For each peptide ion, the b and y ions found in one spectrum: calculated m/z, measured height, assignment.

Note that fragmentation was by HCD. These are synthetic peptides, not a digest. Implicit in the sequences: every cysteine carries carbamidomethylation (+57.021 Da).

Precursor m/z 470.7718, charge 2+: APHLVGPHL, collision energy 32
-----
    132.102 2 = y1
    169.097 11 = b2
    269.161 30 = y2
    306.156 24 = b3
    336.695 2 = b7++
    366.214 22 = y3
    386.727 100 = y7++
    405.224 14 = b8++
    419.240 8 = b4
    423.235 46 = y4
    435.253 36 = y8++
    518.309 4 = b5
    522.303 68 = y5
    575.330 17 = b6
    635.388 60 = y6
    672.383 6 = b7
    772.446 41 = y7
    869.499 3 = y8
-----

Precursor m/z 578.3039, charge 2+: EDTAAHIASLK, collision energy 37
-----
    147.113 100 = y1
    245.077 62 = b2
    260.197 29 = y2
    334.708 39 = y6++
    346.124 25 = b3
    347.229 39 = y3
    370.227 25 = y7++
    405.745 21 = y8++
    417.162 7 = b4
    418.266 86 = y4
    456.269 30 = y9++
    488.199 7 = b5
    513.783 12 = y10++
    531.350 68 = y5
    625.258 41 = b6
    668.409 75 = y6
    738.342 18 = b7
    739.446 65 = y7
    809.379 12 = b8
    810.483 35 = y8
    896.411 9 = b9
    911.531 21 = y9
    1026.558 6 = y10
-----

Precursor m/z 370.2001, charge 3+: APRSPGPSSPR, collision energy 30
-----
    169.097 2 = b2
    175.119 12 = y1
    206.619 2 = b4++
    255.145 20 = b5++
    272.148 40 = y5++
    272.172 10 = y2
    283.656 7 = b6++
    325.198 6 = b3
    332.182 3 = b7++
    349.185 1 = y7++
    359.204 28 = y3
    412.230 20 = b4
    446.236 100 = y4
    470.752 22 = y9++
    519.278 84 = y10++
    543.289 54 = y5
    566.305 93 = b6
    600.310 25 = y6
    697.363 4 = y7
    784.395 5 = y8
-----

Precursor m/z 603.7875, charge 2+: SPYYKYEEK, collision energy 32
-----
    147.113 28 = y1
    185.092 47 = b2
    276.155 31 = y2
    320.160 1 = b5++
    348.155 32 = b3
    405.198 10 = y3
    430.213 3 = y6++
    511.219 11 = b4
    511.745 34 = y7++
    530.735 2 = b8++
    560.271 100 = y8++
    568.261 44 = y4
    639.314 5 = b5
    696.356 48 = y5
    802.377 7 = b6
    859.420 90 = y6
    931.420 14 = b7
    1022.483 75 = y7
    1060.462 9 = b8
    1119.536 4 = y8
-----

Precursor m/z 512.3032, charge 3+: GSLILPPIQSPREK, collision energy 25
-----
    258.145 8 = b3
    371.229 8 = b4
    477.772 4 = y8++
    484.313 2 = b5
    526.298 100 = y9++
    582.840 42 = y10++
    616.341 1 = y5
    639.382 10 = y11++
    695.924 2 = y12++
    744.400 1 = y6
    954.537 6 = y8
    1051.589 2 = y9
-----

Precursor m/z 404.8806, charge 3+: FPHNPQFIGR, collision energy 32
-----
    173.116 2 = y3++
    175.119 22 = y1
    232.140 42 = y2
    245.128 3 = b2
    246.650 1 = y4++
    248.619 6 = b4++
    297.145 5 = b5++
    345.224 64 = y3
    359.206 9 = y6++
    361.174 5 = b6++
    382.187 15 = b3
    484.757 7 = y8++
    492.293 100 = y4
    496.230 25 = b4
    533.283 4 = y9++
    593.283 4 = b5
    620.352 12 = y5
    717.404 23 = y6
    721.342 5 = b6
    831.447 14 = y7
-----

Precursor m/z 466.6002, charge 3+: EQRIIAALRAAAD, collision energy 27
-----
    134.045 83 = y1
    205.082 26 = y2
    264.150 7 = b4++
    320.692 9 = b5++
    391.730 6 = b7++
    414.210 13 = b3
    503.257 16 = y5
    526.322 12 = b9++
    527.294 31 = b4
    561.841 10 = b10++
    570.846 7 = y11++
    597.359 61 = b11++
    616.341 49 = y6
    632.878 77 = b12++
    634.875 8 = y12++
    640.378 17 = b5
    687.378 69 = y7
    711.415 17 = b6
    758.416 100 = y8
    871.500 9 = y9
-----

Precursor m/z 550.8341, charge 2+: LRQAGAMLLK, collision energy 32
-----
    147.113 66 = y1
    260.197 42 = y2
    270.192 4 = b2
    299.177 2 = b6++
    364.697 10 = b7++
    373.281 8 = y3
    398.251 1 = b3
    421.239 10 = b8++
    469.288 1 = b4
    477.781 2 = b9++
    494.292 2 = y9++
    504.321 3 = y4
    526.310 2 = b5
    597.347 23 = b6
    632.380 3 = y6
    703.417 4 = y7
    728.387 79 = b7
    831.476 5 = y8
    841.471 100 = b8
    954.555 51 = b9
-----

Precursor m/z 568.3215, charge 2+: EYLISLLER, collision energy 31
-----
    175.119 10 = y1
    293.113 33 = b2
    304.162 6 = y2
    365.727 1 = y6++
    406.197 11 = b3
    417.246 26 = y3
    530.330 26 = y4
    606.313 1 = b5
    617.362 100 = y5
    730.446 49 = y6
    843.530 36 = y7
-----

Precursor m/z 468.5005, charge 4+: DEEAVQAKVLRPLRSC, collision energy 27
-----
    179.048 4 = y1
    245.077 36 = b2
    374.119 4 = b3
    394.713 1 = y6++
    400.573 4 = y10+++
    443.259 23 = y11+++
    451.255 4 = y7++
    476.282 54 = y12+++
    499.961 91 = y13+++
    500.790 13 = y8++
    542.975 100 = y14+++
    564.837 17 = y9++
    585.989 6 = y15+++
    600.356 51 = y10++
    632.318 4 = y5
    664.385 71 = y11++
    713.919 24 = y12++
    749.438 6 = y13++
-----

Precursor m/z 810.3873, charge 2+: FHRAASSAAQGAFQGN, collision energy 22
-----
    318.141 29 = y3
    465.209 29 = y4
    578.286 29 = b12++
    593.268 14 = y6
    651.821 29 = b13++
    715.850 100 = b14++
    744.361 57 = b15++
    792.363 29 = y8
    828.411 14 = b8
    899.448 14 = b9
    1027.507 29 = b10
    1155.565 29 = b12
    1302.634 29 = b13
-----

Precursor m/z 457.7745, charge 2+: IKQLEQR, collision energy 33
-----
    175.119 30 = y1
    242.186 10 = b2
    303.178 20 = y2
    370.245 8 = b3
    401.233 37 = y6++
    432.220 8 = y3
    545.304 38 = y4
    673.363 100 = y5
    801.458 13 = y6
-----

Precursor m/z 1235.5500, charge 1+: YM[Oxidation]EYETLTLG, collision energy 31
-----
    290.171 2 = y3
    311.106 51 = b2
    440.149 100 = b3
    603.212 27 = b4
    732.255 14 = b5
    833.302 10 = b6
    946.386 5 = b7
    1047.434 3 = b8
-----

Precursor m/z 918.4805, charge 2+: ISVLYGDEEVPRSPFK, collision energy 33
-----
    147.113 9 = y1
    201.123 32 = b2
    294.181 2 = y2
    300.192 63 = b3
    391.234 7 = y3
    413.276 16 = b4
    478.266 7 = y4
    544.790 2 = y9++
    576.339 2 = b5
    630.815 7 = y11++
    634.367 6 = y5
    712.346 26 = y12++
    731.420 93 = y6
    748.388 2 = b7
    768.888 21 = y13++
    818.422 7 = y14++
    830.488 26 = y7
    861.938 7 = y15++
    959.531 23 = y8
    1006.473 1 = b9
    1088.573 37 = y9
    1203.600 20 = y10
    1260.622 100 = y11
    1358.695 1 = b12
    1423.685 68 = y12
    1536.769 23 = y13
    1635.838 4 = y14
-----